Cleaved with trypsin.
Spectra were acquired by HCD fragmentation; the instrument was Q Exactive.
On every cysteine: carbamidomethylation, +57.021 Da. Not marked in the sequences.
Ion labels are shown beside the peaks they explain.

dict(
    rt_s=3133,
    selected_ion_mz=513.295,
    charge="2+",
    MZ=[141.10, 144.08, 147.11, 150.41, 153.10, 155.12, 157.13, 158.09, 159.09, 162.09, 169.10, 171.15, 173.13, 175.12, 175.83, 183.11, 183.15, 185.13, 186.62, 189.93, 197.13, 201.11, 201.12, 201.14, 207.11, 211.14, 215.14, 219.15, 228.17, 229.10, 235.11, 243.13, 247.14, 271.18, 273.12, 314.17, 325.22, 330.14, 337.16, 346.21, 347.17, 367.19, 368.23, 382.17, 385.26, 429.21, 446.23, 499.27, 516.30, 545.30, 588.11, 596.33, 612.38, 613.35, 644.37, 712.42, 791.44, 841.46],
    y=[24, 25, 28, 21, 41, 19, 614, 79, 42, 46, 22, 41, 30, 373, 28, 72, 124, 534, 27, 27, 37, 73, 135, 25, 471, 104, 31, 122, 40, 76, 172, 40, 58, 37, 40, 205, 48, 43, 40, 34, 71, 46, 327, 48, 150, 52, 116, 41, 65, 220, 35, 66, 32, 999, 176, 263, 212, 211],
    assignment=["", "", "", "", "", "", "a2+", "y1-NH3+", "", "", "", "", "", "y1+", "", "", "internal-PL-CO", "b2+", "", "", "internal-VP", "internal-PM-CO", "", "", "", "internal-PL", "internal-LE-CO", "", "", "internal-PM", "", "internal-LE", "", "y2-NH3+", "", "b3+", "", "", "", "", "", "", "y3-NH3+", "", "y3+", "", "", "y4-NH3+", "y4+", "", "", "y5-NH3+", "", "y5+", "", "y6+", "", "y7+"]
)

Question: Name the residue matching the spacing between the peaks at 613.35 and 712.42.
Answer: gap=99.07; residue=valine (V); residue mass=99.07

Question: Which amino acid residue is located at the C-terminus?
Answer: Arginine, symbol R.

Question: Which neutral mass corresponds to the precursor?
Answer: By the relation M = (m/z − 1.00728) × 2, M is 1024.575 Da.

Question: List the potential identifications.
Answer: ALEVPMPLR
Reliability: very strong
Alternatives: none found

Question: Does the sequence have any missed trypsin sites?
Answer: No missed cleavages.

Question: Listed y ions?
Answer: y1, y3, y4, y5, y6 and y7.

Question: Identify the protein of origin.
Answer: Small ribosomal subunit protein uS7m (MMYC01_207522, A0A175VW51), residues 208 to 216.

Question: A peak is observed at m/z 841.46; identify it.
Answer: The annotation at m/z 841.46 is y7+, which stands for the last 7 residues (EVPMPLR), charge 1+.